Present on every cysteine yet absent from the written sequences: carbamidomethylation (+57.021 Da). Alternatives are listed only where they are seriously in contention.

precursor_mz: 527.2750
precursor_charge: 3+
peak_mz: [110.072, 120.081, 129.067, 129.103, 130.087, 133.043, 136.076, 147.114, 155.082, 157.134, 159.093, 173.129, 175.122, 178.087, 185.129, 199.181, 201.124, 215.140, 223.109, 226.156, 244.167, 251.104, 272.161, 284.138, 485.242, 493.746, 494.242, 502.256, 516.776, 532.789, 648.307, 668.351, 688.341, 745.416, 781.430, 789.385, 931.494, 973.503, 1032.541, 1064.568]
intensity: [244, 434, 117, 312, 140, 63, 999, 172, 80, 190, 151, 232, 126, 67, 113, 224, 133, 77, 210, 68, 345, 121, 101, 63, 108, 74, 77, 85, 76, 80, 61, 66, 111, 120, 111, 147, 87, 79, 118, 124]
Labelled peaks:
| m/z | ion |
|---|---|
| 110.072 | immonium H |
| 129.103 | y1-H2O |
| 130.087 | y1-NH3 |
| 133.043 | immonium C(cam) |
| 147.114 | y1 |
| 159.093 | immonium W |
| 199.181 | a2 |
| 532.789 | y8++ |
| 668.351 | y5 |
| 781.430 | y6 |
| 1064.568 | y8 |
Leading candidate: LLECPWLQQQHK (probable)
Molecular formula: C71H110N20O19S | Theoretical neutral mass: 1578.7977 Da | Explained intensity: 27% | Taxon: Homo sapiens | Neutral mass: 1578.803 Da

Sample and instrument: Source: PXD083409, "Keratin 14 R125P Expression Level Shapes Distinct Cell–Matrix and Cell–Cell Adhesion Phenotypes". The sample analysed here came from Homo sapiens. Sample conditions: material: integrin adhesion complexes from keratinocytes; time: 72 h culture; extract: DTBP-crosslinked integrin adhesion complex isolation, in-gel trypsin digestion. The digesting enzyme was trypsin. Which instrument? Q Exactive HF.